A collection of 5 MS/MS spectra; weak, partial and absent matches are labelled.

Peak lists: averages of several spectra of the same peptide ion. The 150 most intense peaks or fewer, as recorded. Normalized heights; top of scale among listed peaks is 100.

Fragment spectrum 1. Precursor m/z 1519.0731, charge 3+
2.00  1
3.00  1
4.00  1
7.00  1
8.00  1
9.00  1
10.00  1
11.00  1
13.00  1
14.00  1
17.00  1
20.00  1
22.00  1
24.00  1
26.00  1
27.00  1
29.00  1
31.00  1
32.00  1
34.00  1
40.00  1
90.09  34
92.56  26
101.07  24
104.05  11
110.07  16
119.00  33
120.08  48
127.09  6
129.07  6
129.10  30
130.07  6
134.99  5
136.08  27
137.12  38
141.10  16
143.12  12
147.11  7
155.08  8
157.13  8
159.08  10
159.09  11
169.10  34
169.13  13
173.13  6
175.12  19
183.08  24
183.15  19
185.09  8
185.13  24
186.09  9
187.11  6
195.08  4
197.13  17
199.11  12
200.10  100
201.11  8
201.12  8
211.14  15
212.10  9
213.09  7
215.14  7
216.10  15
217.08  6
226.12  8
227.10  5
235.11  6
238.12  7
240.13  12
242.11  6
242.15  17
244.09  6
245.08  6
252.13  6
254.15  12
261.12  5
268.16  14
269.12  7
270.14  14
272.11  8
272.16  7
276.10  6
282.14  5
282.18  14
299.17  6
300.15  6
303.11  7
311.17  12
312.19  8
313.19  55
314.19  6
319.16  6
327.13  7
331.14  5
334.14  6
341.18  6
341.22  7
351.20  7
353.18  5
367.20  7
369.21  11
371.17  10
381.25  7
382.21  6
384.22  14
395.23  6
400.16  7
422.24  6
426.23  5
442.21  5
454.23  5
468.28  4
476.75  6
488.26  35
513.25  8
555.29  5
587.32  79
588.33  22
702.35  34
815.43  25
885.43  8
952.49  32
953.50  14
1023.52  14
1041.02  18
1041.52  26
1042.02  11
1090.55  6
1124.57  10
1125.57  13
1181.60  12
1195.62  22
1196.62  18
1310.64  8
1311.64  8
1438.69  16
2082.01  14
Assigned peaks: y1 +R = 175.12, y4 +GQQ = 488.26, y5 +V = 587.32, y6 +D = 702.35, y7 +L = 815.43, y8 +H = 952.49, y8^2 = 476.75, y9 +A = 1023.52, y10 +T = 1124.57, y11 +A = 1195.62, y12 +D = 1310.64, y13 +Q = 1438.69, y16^2 +TMV = 885.43, y19^2 +PLT = 1041.02, y20^2 +V = 1090.55, b2 +AQ = 200.10, b3 +L = 313.19, b4 +A = 384.22, b2-NH3 = 183.08, b4-NH3 = 367.20, b5-NH3 = 454.23, internal-LAS-H2O = 254.15, internal-LAS = 272.16, internal-SMG = 276.10, internal-LAD = 300.15, internal-GMN = 303.11, internal-PLT = 312.19, internal-AC[+57.0215]V = 331.14, internal-TTM = 334.14, internal-NLL = 341.22, Imm-Q = 101.07, Imm-M = 104.05, Imm-H = 110.07, b2 M+1 = 201.11, b3 M+1 = 314.19, y5 M+1 = 588.33, y8 M+1 = 953.50, y19^2 M+1 = 1041.52, y19^2 M+2 = 1042.02, y10 M+1 = 1125.57, y11 M+1 = 1196.62, y12 M+1 = 1311.64
Top hit: AQLASMGLNTASVAGMNLLADDAC[+57.0215]VPLTTMVQDATAHLDVGQQR
Confidence in the match: 0.90
Elemental formula: C189H316N56O66S4
Calculated monoisotopic mass: 4554.1975 Da
Taxon: Escherichia coli

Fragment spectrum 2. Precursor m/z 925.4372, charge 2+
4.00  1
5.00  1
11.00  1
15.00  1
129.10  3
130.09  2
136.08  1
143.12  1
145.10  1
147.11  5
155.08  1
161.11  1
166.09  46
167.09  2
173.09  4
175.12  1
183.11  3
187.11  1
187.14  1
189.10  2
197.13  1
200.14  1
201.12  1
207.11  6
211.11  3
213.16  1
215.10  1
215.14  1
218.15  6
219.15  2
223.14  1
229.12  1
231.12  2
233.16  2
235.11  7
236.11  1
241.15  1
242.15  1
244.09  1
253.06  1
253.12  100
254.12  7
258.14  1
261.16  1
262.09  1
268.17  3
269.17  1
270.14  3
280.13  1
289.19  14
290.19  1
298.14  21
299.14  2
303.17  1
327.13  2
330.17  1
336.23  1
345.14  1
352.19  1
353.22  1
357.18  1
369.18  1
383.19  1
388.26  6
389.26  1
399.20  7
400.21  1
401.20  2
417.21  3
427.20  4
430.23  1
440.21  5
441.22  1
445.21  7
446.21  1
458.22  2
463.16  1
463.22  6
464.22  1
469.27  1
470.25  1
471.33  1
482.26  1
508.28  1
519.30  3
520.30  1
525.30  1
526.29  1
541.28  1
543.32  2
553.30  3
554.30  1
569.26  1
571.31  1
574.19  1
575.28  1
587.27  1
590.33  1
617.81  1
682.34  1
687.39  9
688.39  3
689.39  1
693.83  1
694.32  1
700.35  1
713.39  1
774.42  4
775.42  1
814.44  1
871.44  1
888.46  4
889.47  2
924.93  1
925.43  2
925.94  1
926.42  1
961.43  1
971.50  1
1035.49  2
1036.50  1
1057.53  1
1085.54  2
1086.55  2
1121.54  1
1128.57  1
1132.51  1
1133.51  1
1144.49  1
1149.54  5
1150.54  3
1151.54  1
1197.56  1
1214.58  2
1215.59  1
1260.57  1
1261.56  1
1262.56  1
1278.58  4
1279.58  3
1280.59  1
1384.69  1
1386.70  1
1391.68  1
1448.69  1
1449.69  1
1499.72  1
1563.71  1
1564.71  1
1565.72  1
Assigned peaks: y1 +K = 147.11, y2 +A = 218.15, y3 +A = 289.19, y4 +V = 388.26, y5 +M = 519.30, y6 +A = 590.33, y7 +P = 687.39, y8 +S = 774.42, y9 +N = 888.46, y10 +M[+15.9949] = 1035.49, b2 +AT = 173.09, b4 +ID = 401.20, b5 +G = 458.22, b6 +L = 571.31, b7 +E = 700.35, y1-H2O = 129.10, y1-NH3 = 130.09, y2-H2O = 200.14, y2-NH3 = 201.12, y9-NH3 = 871.44, y10-CH4SO = 971.50, y11-H2O = 1132.51, y12-H2O = 1261.56, b2-H2O = 155.08, b3-H2O = 268.17, b4-H2O = 383.19, b5-H2O = 440.21, b6-H2O = 553.30, b7-H2O = 682.34, a2 = 145.10, a5 = 430.23, a6 = 543.32, precursor^2 = 925.43, internal-VAA = 242.15, internal-TID = 330.17, internal-PAMV = 399.20, internal-PAMVA = 470.25, internal-PAMVAA = 541.28, y2 M+1 = 219.15, b3-H2O M+1 = 269.17, y3 M+1 = 290.19, y4 M+1 = 389.26, internal-PAMV M+1 = 400.21, b5-H2O M+1 = 441.22, y5 M+1 = 520.30, b6-H2O M+1 = 554.30, y7 M+1 = 688.39, y7 M+2 = 689.39, y8 M+1 = 775.42, y9 M+1 = 889.47, precursor^2 M+1 = 925.94, y10 M+1 = 1036.50, y11-H2O M+1 = 1133.51, y12-H2O M+1 = 1262.56
Top hit: ATIDGLEN[+0.9840]M[+15.9949]NSPAMVAAK
Confidence in the match: 0.98
Elemental formula: C76H128N20O29S2
Calculated monoisotopic mass: 1848.8598 Da

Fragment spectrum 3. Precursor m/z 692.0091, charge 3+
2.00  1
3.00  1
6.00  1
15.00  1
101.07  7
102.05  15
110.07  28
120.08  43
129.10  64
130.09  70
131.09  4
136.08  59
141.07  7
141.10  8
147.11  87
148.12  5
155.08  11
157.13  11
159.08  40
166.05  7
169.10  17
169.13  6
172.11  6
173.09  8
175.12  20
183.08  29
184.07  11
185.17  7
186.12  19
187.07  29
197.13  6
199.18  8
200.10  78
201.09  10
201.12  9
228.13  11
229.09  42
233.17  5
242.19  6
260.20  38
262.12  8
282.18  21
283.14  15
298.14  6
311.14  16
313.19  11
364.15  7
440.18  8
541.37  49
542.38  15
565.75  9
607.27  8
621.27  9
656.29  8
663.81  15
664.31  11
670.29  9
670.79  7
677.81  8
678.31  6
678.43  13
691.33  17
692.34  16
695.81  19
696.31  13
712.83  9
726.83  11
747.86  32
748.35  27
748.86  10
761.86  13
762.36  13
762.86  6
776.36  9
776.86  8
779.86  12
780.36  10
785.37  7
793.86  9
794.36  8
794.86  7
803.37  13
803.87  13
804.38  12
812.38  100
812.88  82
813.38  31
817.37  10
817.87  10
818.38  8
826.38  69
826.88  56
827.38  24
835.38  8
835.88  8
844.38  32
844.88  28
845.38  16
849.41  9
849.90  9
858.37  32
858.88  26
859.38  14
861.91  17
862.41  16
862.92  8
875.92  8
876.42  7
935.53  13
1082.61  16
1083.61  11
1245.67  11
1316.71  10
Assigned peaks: y1 +K = 147.11, y2 +L = 260.20, y5 +PAL = 541.37, y6 +H = 678.43, y8 +EQ = 935.53, y9 +F = 1082.61, y10 +Y = 1245.67, y11 +A = 1316.71, b2 +DA = 187.07, y1-H2O = 129.10, y1-NH3 = 130.09, y2-H2O = 242.19, a2 = 159.08, internal-PAL = 282.18, internal-EAY = 364.15, internal-YFE = 440.18, Imm-Q = 101.07, Imm-E = 102.05, Imm-H = 110.07, Imm-F = 120.08, Imm-Y = 136.08, y1-NH3 M+1 = 131.09, y1 M+1 = 148.12, y5 M+1 = 542.38, y9 M+1 = 1083.61
Top hit: DAIN[+0.9840]N[+0.9840]VEAYFEQHPALLK
Confidence in the match: 0.99
Elemental formula: C94H140N22O31
Calculated monoisotopic mass: 2073.0055 Da
Taxon: Escherichia coli

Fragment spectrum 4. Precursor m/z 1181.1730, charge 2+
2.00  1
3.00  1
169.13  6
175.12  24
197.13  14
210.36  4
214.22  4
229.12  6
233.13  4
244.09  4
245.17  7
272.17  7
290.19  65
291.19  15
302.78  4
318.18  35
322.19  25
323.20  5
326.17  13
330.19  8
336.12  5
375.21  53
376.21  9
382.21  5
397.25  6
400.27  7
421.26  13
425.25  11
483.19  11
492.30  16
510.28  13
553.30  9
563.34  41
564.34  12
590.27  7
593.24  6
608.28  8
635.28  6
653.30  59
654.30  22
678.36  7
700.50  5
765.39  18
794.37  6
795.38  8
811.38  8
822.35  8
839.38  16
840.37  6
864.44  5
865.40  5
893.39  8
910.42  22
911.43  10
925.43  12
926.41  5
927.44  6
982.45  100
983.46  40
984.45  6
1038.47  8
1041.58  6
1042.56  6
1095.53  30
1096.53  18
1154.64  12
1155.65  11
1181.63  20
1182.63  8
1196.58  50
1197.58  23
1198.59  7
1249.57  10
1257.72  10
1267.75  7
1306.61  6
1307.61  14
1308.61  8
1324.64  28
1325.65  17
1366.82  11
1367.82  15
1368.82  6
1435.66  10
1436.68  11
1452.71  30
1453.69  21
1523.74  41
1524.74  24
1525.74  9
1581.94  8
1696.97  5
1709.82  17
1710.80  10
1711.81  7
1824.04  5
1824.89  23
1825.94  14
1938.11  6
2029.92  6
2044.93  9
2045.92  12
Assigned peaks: y1 +R = 175.12, y2 +P = 272.17, y3 +K = 400.27, y9 = 1041.58, y11 +IL = 1267.75, y12 +V = 1366.82, y17 = 1824.04, b2 +DL = 229.12, b3 +P = 326.17, b4 +V = 425.25, a4 = 397.25, y9 M+1 = 1042.56, y12 M+1 = 1367.82, y12 M+2 = 1368.82
Top hit: DLPVLGADTIVILNGEVLEKPR
Confidence in the match: 0.90
Elemental formula: C106H181N27O33
Calculated monoisotopic mass: 2360.3315 Da
Taxon: Escherichia coli

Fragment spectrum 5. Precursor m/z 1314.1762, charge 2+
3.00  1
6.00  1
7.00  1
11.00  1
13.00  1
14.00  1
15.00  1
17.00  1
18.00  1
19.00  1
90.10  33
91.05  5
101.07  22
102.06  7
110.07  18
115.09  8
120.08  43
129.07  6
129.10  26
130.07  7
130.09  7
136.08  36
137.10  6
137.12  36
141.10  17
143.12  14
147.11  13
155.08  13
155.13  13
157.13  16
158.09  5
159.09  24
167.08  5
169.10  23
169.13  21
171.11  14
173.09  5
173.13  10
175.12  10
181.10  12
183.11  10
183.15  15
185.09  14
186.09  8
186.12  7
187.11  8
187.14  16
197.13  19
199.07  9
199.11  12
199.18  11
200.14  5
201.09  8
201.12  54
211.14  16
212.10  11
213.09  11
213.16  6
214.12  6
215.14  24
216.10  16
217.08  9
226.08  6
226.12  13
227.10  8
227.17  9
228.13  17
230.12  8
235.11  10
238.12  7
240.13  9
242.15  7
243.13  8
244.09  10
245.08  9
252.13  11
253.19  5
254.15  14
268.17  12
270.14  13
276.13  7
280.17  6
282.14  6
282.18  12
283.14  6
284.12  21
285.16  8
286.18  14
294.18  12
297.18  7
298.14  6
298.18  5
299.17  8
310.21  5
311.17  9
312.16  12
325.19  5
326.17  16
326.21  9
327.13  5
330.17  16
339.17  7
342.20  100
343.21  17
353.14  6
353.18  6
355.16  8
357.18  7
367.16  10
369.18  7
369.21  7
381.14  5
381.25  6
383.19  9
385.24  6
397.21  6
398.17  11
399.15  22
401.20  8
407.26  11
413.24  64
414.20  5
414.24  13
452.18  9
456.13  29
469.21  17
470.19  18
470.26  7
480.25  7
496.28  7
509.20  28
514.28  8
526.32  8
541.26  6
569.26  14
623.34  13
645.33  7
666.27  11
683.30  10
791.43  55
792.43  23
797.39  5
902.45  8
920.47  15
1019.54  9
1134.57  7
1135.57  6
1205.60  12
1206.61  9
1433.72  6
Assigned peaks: y1 +K = 147.11, y2 +F = 294.18, y3 +L = 407.26, y5 +SE = 623.34, y7 +PA = 791.43, y8 +E = 920.47, y9 +V = 1019.54, y10 +D = 1134.57, y11 +A = 1205.60, b3 +DLL = 342.20, b4 +A = 413.24, b5 +I = 526.32, y1-H2O = 129.10, y1-NH3 = 130.09, y8-H2O = 902.45, a2 = 201.12, a4 = 385.24, internal-AIT-H2O = 268.17, internal-PGE = 284.12, internal-AVN = 285.16, internal-AIT = 286.18, internal-EPA = 298.14, internal-NIA = 299.17, internal-SEL-H2O = 312.16, internal-VEP = 326.17, internal-SEL = 330.17, internal-ITPG = 369.21, internal-VEPA = 397.21, internal-PGEN[+0.9840] = 399.15, internal-ASEL = 401.20, internal-NIAD = 414.20, internal-PGEN[+0.9840]A = 470.19, internal-PGEN[+0.9840]AV = 569.26, internal-PASELF = 645.33, Imm-E = 102.06, Imm-F = 120.08, b3 M+1 = 343.21, b4 M+1 = 414.24, y7 M+1 = 792.43, y10 M+1 = 1135.57, y11 M+1 = 1206.61
Top hit: DLLAITPGEN[+0.9840]AVNIADVEPASELFK
Confidence in the match: 0.55
Other possibilities: DLLAITPGENAVN[+0.9840]IADVEPASELFK [0.40]
The doubt is over which residue is modified.
Taxon: Escherichia coli

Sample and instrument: Taxonomy: Escherichia coli. Ion dissociation was performed by HCD.